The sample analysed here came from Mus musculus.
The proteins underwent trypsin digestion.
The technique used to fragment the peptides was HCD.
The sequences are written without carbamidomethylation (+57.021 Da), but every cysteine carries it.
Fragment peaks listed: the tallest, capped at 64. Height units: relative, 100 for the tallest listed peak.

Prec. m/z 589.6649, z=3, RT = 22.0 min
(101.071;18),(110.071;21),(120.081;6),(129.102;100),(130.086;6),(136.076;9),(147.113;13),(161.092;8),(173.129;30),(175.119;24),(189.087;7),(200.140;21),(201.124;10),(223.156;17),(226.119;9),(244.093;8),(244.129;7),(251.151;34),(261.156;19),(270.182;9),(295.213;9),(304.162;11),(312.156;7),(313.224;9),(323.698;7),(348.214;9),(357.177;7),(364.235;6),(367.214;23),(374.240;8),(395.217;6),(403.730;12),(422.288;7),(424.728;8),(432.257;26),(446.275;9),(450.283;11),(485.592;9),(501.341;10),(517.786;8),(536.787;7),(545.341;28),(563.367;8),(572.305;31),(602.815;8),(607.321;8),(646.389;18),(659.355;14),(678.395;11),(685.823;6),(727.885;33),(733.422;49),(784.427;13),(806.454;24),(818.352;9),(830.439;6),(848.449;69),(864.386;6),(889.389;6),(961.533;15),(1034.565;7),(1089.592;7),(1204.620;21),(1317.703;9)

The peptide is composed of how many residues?
Peptide length = 15 residues.

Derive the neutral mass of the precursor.
A neutral mass of 1765.973 Da follows from (m/z − 1.00728) × 3.

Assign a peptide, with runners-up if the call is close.
1. AKLHIDQIDSTLKER [very strong, 99%]

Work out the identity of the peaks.
101.071: immonium Q
110.071: immonium H
161.092: ST-CO internal
175.119: y1
189.087: ST internal
200.140: b2
223.156: LH-CO internal
244.093: DQ internal
251.151: LH internal
295.213: b3-H2O
304.162: y2
313.224: b3
323.698: y5^2
357.177: IDQ internal
364.235: LHI internal
367.214: y6^2
395.217: b7-NH3^2
403.730: b7^2
422.288: a4
424.728: y7^2
432.257: y3
450.283: b4
485.592: y12^3
517.786: b9^2
536.787: y9-NH3^2
545.341: y4
563.367: b5
602.815: y10^2
646.389: y5
659.355: y11^2
678.395: b6
727.885: y12^2
733.422: y6
784.427: y13^2
806.454: b7
830.439: y7-H2O
848.449: y7
961.533: y8
1034.565: b9
1089.592: y9
1204.620: y10
1317.703: y11